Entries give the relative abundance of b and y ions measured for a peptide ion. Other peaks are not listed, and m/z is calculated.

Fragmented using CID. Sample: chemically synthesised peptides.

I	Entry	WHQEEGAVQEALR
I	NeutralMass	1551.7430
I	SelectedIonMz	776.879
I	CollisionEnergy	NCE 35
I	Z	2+
peak|mass|I|Annotation
1|1229.612|100|y11
2|324.146|79|b2
3|683.839|53|y12^2+
4|1101.553|46|y10
5|843.468|45|y8
6|972.511|32|y9
7|616.341|27|y5
8|710.289|26|b5
9|452.204|22|b3
10|715.410|21|y6
11|937.416|19|b8
12|1378.639|14|b12
13|838.348|13|b7
14|581.247|12|b4
15|615.310|11|y11^2+
16|359.240|10|y3
17|1194.517|10|b10
18|488.283|10|y4
19|689.823|8|b12^2+
20|786.447|7|y7
21|1065.475|4|b9
22|288.203|4|y2
23|469.212|3|b8^2+
24|633.281|2|b11^2+
25|551.280|2|y10^2+
26|533.241|2|b9^2+
27|1366.671|1|y12
28|1265.555|1|b11
29|422.238|1|y8^2+
30|384.159|1|b6^2+
31|419.678|1|b7^2+

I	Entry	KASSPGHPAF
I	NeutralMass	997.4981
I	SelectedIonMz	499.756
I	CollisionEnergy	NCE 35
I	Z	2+
peak|mass|I|Annotation
1|417.217|100|b9^2+
2|665.337|90|b7
3|334.176|65|y3
4|870.410|25|y9
5|799.373|17|y8
6|625.309|17|y6
7|333.172|11|b7^2+
8|381.698|11|b8^2+
9|528.257|5|y5
10|528.278|5|b6
11|712.341|5|y7
12|374.203|4|b4
13|237.123|4|y2
14|200.139|3|b2
15|471.235|2|y4
16|471.256|2|b5
17|287.171|2|b3
18|166.086|2|y1
19|833.426|1|b9
20|400.190|1|y8^2+
21|313.158|1|y6^2+
22|762.389|1|b8
23|236.132|1|b5^2+
24|264.632|1|y5^2+
25|264.642|1|b6^2+

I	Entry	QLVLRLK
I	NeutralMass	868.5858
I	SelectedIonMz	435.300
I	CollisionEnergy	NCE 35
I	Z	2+
peak|mass|I|Annotation
1|628.450|100|y5
2|362.247|46|b6^2+
3|529.382|43|y4
4|242.150|24|b2
5|341.218|20|b3
6|416.298|17|y3
7|723.488|14|b6
8|741.535|11|y6
9|610.404|8|b5
10|314.729|8|y5^2+
11|260.197|8|y2
12|371.271|7|y6^2+
13|147.113|6|y1
14|305.705|2|b5^2+
15|454.302|1|b4
16|265.195|1|y4^2+